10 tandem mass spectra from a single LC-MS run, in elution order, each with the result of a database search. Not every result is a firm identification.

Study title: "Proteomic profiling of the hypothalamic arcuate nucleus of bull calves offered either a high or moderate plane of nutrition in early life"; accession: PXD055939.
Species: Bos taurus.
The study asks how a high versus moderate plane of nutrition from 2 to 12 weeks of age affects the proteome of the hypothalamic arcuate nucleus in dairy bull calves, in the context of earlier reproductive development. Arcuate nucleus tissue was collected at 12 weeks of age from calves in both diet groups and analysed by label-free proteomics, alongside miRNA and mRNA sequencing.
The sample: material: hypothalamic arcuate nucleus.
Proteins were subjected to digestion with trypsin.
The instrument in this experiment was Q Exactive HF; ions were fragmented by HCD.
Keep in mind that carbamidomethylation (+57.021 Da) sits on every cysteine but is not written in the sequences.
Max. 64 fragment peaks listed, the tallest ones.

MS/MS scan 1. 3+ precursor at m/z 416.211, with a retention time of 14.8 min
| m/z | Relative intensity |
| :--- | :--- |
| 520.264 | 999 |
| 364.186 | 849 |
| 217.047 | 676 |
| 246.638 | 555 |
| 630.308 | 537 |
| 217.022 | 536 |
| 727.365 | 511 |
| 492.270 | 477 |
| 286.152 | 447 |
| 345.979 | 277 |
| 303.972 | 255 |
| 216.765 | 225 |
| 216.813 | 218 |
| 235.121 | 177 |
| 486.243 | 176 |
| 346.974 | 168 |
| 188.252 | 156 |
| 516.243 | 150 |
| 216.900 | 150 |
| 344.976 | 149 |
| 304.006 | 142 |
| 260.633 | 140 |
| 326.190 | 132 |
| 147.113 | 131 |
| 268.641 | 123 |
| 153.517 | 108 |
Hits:
1. REPHPPEQEK	secure
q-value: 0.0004 | Taxon: Bos taurus
Identified fragments: 520.264 = b4, 364.186 = y6^2, 630.308 = y5, 727.365 = y6, 492.270 = a4, 286.152 = b2, 235.121 = int. PH, 486.243 = b8^2, 260.633 = b4^2, 147.113 = y1

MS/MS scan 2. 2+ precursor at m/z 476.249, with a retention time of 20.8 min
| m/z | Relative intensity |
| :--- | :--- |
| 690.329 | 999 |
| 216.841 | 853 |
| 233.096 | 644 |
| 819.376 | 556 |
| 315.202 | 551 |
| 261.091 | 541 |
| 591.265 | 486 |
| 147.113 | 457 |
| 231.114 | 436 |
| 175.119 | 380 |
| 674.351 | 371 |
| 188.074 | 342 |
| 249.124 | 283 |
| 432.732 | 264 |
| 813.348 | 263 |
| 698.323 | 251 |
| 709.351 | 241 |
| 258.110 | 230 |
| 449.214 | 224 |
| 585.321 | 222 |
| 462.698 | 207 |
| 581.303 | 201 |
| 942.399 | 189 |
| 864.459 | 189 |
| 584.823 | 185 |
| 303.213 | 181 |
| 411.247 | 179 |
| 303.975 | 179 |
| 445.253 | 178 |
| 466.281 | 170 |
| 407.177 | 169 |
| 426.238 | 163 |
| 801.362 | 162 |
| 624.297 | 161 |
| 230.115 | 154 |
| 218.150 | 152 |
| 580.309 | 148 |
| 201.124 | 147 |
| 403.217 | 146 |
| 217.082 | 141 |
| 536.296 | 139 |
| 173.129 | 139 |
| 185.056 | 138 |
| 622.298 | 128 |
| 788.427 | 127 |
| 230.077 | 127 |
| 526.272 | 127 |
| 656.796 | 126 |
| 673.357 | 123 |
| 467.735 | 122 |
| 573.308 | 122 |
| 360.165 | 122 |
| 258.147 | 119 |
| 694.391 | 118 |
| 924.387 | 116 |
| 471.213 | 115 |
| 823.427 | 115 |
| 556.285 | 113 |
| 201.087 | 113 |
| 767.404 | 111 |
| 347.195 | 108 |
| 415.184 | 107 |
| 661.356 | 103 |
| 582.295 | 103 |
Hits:
1. GAELDYRK	probable
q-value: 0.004 | Taxon: Bos taurus
Identified fragments: 147.113 = y1, 258.110 = b3, 581.303 = y4, 303.213 = y2, 466.281 = y3, 230.115 = a3, 403.217 = y6-18^2, 467.735 = p-17^2, 694.391 = y5, 823.427 = y6
Likely co-fragmented peptide: NDGSLEDGDDVHR (3+, m/z 476.87): 175.119 = y1, 230.077 = b2, 411.247 = y3, 526.272 = y4, 698.323 = y6, 813.348 = y7

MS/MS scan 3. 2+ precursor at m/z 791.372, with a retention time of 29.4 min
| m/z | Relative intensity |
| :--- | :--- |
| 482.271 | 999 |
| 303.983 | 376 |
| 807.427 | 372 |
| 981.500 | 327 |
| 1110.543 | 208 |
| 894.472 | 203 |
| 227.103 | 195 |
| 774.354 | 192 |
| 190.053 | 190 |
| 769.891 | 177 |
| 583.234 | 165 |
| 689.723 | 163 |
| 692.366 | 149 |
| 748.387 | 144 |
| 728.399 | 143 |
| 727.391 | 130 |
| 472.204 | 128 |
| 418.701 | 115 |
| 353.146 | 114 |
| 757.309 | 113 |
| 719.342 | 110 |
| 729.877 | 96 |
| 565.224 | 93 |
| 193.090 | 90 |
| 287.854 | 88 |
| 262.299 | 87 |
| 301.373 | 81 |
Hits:
1. SGPETESSPLDPHTK	probable
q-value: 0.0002 | Taxon: Bos taurus
Identified fragments: 482.271 = y4, 807.427 = y7, 981.500 = y9, 1110.543 = y10, 894.472 = y8, 227.103 = int. PE, 583.234 = b6-18, 692.366 = y6-18, 472.204 = b5, 353.146 = b4-18, 757.309 = b8-18, 719.342 = y13^2

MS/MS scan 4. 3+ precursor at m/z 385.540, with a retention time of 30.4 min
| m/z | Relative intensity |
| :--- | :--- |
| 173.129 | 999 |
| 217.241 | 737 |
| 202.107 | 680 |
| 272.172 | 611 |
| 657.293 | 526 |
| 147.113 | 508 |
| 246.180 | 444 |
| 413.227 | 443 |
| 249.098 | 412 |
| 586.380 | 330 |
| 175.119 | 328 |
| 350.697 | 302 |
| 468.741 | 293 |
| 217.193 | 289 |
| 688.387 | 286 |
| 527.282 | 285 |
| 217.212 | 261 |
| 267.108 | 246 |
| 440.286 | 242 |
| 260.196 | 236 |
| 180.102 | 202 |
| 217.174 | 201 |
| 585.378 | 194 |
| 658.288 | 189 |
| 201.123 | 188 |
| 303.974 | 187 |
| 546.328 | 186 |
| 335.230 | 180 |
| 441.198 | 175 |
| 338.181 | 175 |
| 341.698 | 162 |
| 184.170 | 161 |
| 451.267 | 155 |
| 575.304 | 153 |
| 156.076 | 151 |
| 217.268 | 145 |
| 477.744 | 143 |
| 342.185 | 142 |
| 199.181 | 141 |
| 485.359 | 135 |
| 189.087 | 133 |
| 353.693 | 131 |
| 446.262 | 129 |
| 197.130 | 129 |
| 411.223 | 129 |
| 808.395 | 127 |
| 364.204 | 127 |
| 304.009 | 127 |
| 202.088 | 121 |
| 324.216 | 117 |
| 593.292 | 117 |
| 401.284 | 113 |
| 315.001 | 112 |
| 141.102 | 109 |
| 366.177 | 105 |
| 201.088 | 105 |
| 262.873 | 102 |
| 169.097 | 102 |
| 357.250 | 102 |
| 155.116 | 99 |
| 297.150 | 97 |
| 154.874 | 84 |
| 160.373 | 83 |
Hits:
1. TVEHLEAEVK	secure
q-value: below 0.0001 | Taxon: Bos taurus
Identified fragments: 173.129 = a2, 147.113 = y1, 246.180 = y2, 413.227 = y7^2, 468.741 = y8-18^2, 688.387 = y6, 527.282 = y9^2, 201.123 = b2, 575.304 = y5, 477.744 = y8^2, 446.262 = y4, 366.177 = int. VEH

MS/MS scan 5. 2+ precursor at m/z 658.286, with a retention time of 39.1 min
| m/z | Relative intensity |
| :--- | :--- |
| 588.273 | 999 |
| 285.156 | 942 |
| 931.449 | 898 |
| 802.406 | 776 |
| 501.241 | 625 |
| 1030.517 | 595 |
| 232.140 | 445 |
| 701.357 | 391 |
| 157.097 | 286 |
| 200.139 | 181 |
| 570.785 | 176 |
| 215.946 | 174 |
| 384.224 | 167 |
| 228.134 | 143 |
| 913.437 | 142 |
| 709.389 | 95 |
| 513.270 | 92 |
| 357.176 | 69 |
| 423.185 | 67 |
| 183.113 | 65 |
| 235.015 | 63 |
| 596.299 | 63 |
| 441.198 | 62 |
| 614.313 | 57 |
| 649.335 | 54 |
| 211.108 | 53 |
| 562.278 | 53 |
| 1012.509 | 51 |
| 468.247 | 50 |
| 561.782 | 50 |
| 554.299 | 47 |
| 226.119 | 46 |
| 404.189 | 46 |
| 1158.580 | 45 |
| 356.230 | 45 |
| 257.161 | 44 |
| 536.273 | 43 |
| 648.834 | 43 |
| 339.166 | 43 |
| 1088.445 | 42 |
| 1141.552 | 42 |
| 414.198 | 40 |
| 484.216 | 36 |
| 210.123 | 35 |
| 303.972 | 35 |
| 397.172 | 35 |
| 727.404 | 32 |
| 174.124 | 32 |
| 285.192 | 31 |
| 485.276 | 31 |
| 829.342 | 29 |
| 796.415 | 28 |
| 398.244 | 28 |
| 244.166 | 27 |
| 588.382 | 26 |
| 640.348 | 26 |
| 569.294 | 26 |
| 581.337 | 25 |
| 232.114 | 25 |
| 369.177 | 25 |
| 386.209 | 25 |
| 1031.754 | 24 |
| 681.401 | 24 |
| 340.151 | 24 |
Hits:
1. NLCVTYEECK	favoured
Identified fragments: 588.273 = b5, 200.139 = a2, 228.134 = b2, 211.108 = b2-17, 1088.445 = y8, 210.123 = b2-18, 829.342 = y6
Likely co-fragmented peptide: GVQVETISPGDGR (2+, m/z 657.84): 157.097 = b2, 232.140 = y2, 285.156 = b3, 384.224 = b4, 404.189 = y4, 501.241 = y5, 513.270 = b5, 614.313 = b6, 701.357 = y7, 727.404 = b7, 802.406 = y8, 931.449 = y9, 1030.517 = y10, 1158.580 = y11

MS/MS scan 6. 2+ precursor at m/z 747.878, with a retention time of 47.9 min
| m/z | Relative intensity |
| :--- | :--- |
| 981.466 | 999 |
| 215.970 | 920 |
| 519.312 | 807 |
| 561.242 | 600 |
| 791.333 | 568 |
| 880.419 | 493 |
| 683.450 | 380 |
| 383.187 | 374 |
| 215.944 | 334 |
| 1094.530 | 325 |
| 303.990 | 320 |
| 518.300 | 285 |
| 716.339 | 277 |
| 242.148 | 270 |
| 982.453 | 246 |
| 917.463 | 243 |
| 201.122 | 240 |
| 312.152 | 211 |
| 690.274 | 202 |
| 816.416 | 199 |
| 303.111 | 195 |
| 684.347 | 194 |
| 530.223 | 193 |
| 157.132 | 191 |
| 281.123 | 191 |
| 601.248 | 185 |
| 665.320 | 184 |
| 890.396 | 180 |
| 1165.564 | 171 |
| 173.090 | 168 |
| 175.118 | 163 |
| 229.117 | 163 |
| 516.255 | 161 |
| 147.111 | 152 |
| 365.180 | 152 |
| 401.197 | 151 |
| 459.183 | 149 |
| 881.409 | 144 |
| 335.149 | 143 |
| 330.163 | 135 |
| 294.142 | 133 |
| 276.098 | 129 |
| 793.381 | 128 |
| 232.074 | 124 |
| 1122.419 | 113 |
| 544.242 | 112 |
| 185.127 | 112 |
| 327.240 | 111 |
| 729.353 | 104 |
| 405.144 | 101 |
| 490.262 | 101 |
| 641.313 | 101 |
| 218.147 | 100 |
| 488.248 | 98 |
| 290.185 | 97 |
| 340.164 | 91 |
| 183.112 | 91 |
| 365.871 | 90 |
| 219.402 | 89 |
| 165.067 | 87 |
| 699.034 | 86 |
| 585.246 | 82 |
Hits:
1. EVTALTSQTEM[Oxidation]LR	secure
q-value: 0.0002 | Taxon: Bos taurus
Identified fragments: 981.466 = y8, 880.419 = y7, 383.187 = b4-18, 1094.530 = y9, 917.463 = y8-64, 201.122 = a2, 312.152 = b3-18, 816.416 = y7-64, 684.347 = b7-18, 665.320 = y5, 1165.564 = y10, 175.118 = y1, 229.117 = b2, 401.197 = b4, 330.163 = b3, 793.381 = y6

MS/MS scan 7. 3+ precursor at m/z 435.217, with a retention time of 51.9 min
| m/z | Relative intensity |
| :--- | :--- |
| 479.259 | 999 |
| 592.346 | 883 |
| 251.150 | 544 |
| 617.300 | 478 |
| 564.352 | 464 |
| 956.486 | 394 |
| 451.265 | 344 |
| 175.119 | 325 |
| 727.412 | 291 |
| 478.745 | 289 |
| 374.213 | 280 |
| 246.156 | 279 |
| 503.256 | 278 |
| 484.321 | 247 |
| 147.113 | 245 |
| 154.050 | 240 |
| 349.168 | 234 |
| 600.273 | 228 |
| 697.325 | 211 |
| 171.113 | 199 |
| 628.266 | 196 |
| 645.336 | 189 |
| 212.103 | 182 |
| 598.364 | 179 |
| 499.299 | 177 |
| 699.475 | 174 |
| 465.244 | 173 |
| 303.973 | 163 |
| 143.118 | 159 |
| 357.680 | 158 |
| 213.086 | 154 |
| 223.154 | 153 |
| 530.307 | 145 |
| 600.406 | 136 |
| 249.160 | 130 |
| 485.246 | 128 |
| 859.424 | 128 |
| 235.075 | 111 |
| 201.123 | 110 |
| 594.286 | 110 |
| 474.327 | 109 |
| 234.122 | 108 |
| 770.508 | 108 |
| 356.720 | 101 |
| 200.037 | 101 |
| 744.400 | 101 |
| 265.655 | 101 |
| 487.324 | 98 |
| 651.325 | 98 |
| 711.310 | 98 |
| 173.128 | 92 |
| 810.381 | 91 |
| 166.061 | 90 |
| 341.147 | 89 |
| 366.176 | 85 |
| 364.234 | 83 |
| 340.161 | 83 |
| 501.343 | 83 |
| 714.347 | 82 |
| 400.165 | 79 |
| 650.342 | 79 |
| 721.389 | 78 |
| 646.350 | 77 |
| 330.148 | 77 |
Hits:
1. LSM[Oxidation]PDVDFHVK	probable
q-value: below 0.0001 | Taxon: Bos taurus
Identified fragments: 956.486 = y8, 478.745 = y8^2, 147.113 = y1, 645.336 = y5, 530.307 = y4, 859.424 = y7, 201.123 = b2, 744.400 = y6, 265.655 = y4^2, 173.128 = a2, 330.148 = b3-18
Likely co-fragmented peptide: IHIDLPNEQAR (3+, m/z 435.90): 175.119 = y1, 246.156 = y2, 251.150 = b2, 364.234 = b3, 374.213 = y3, 479.259 = b4, 503.256 = y4, 592.346 = b5, 617.300 = y5, 714.347 = y6

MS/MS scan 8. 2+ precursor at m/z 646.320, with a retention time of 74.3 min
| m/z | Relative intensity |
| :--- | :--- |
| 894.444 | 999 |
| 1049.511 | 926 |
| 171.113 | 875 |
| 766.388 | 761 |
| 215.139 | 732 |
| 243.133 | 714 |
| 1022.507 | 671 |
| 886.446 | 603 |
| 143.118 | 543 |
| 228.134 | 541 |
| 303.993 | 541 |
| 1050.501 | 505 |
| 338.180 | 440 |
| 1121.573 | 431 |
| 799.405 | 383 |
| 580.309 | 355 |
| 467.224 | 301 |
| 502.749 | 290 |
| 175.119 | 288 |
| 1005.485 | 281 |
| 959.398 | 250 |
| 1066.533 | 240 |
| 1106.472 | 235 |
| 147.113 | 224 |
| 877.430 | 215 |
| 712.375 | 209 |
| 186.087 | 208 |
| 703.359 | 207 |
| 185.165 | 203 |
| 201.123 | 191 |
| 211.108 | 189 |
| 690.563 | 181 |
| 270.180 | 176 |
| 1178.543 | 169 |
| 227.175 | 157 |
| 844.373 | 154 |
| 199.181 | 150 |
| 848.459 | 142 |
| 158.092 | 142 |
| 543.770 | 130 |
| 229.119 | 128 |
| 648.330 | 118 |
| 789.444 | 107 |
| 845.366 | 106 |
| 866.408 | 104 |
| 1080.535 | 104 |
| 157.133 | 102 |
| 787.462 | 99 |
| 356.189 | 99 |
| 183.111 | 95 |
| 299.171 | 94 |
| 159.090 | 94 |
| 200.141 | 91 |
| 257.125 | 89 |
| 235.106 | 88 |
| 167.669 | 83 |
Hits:
1. LEYSSFNIRY	secure
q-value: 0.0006 | Taxon: Bos taurus
Identified fragments: 1049.511 = y8, 215.139 = a2, 243.133 = b2, 886.446 = y7, 338.180 = y2, 799.405 = y6, 712.375 = y5, 1178.543 = y9
Likely co-fragmented peptide: AVVQQWLEYR (2+, m/z 646.34): 171.113 = b2, 175.119 = y1, 270.180 = b3, 467.224 = y3, 580.309 = y4, 766.388 = y5, 894.444 = y6, 1022.507 = y7, 1121.573 = y8

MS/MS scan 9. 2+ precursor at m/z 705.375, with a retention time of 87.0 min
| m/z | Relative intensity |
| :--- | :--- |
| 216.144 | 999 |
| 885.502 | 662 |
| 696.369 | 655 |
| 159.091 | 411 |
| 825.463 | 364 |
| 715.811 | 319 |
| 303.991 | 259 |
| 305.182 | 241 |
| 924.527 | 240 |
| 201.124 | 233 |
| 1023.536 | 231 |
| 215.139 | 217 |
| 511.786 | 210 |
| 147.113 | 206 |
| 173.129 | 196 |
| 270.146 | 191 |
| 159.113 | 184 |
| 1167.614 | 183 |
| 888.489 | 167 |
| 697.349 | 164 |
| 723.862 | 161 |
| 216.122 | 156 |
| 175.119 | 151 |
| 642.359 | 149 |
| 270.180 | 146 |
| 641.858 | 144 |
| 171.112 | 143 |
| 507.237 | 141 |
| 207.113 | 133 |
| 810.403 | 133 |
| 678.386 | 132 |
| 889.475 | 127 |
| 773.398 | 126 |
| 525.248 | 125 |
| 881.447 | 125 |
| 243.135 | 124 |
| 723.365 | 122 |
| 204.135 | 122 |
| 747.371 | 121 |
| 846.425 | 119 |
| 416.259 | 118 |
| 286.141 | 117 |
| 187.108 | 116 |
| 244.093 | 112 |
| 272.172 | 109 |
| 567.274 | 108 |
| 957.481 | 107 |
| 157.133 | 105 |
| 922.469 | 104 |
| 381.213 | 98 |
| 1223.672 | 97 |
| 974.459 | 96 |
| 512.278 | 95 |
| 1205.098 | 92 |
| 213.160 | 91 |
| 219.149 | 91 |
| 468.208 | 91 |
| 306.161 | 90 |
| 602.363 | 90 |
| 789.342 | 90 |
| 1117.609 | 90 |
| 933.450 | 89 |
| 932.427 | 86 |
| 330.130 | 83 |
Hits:
1. ELGGEVFYVGLAR	secure
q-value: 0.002 | Taxon: Bos taurus
Identified fragments: 696.369 = p-18^2, 825.463 = y7, 924.527 = y8, 215.139 = a2, 1167.614 = y11, 175.119 = y1, 270.180 = int. VGL, 678.386 = y6, 243.135 = b2, 416.259 = y4, 286.141 = int. GEV, 244.093 = int. GGE, 567.274 = b6-18, 468.208 = b5-18

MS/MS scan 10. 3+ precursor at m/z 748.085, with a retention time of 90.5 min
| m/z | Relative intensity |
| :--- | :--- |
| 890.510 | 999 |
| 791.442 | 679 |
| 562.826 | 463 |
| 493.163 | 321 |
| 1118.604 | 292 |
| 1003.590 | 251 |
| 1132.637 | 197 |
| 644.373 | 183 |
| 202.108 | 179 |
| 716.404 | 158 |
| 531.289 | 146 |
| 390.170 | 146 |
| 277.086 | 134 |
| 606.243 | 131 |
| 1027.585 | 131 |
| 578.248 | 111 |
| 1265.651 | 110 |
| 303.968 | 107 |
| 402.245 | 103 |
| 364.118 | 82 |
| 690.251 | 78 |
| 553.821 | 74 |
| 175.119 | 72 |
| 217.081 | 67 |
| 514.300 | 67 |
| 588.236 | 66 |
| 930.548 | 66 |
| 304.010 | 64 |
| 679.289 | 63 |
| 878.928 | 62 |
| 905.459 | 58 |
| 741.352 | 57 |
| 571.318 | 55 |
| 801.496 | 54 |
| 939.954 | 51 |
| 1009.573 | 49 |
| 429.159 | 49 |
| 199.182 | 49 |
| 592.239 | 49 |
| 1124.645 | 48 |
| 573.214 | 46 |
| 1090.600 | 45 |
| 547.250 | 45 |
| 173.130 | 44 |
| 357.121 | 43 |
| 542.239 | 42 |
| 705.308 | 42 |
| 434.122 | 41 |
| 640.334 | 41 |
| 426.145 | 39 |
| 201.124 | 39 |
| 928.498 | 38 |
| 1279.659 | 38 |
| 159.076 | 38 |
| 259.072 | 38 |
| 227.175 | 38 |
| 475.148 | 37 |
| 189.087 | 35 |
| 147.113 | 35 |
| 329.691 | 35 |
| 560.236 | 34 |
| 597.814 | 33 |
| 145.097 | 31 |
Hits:
1. LLIQVGHEPMPPTIGTNVLGR	probable
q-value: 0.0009 | Taxon: Bos taurus
Identified fragments: 890.510 = b8, 562.826 = y11^2, 1118.604 = b10, 716.404 = y7, 1027.585 = y10, 553.821 = y11-18^2, 175.119 = y1, 514.300 = y10^2, 1009.573 = y10-18, 199.182 = a2, 1124.645 = y11, 227.175 = b2
Likely co-fragmented peptide: SEM[Oxidation]EIVFLENLR (2+, m/z 748.38): 217.081 = b2, 364.118 = b3, 402.245 = y3, 493.163 = b4, 531.289 = y4, 606.243 = b5, 644.373 = y5, 791.442 = y6, 1003.590 = y8, 1132.637 = y9